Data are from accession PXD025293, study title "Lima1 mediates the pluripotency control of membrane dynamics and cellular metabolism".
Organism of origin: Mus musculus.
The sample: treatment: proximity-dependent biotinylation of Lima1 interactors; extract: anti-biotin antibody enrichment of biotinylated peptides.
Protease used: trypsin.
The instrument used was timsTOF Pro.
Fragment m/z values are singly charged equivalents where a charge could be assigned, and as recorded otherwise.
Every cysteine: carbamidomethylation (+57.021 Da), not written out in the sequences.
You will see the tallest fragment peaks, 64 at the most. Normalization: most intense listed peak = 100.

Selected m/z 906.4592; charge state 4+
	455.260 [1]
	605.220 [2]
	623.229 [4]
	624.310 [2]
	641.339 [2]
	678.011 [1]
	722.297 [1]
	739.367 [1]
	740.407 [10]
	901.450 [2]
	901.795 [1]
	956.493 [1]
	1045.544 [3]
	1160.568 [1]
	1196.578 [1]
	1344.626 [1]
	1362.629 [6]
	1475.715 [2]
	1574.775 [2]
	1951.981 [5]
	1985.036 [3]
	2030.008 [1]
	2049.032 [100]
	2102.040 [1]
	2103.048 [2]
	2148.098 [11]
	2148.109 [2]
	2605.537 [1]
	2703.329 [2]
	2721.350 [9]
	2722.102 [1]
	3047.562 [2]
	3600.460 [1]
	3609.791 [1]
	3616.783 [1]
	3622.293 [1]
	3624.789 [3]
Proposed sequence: QVVQWVSFADSDIVPPASTWVFPTLGIM[Oxidation]HHNK
Probability correct: 0.85
Close rivals: something else (confidence 0.15)
Modifications: oxidation on M28 | Elemental formula: C168H248N42O46S | Precursor mass error: -0.0 ppm | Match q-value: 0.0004 | Protein match: Elongation factor 1-gamma (Eef1g, Q9D8N0) | Protein positions: 94-125 | Protein's organism: Mus musculus | Observed mass: 3621.808 Da | Order taken from the database: Q1-Q4, S7-A9, S11-D12, P16-K32
Interpreted peaks:
455.260	b4
624.310	b5-NH3
641.339	b5
740.407	b6
956.493	b8-H2O
1045.544	b9
1160.568	b10
1344.626	b12-H2O
1362.629	b12
1475.715	b13
1574.775	b14
1951.981	y17
1985.036	y18-CH4SO
2049.032	y18
2148.109	y19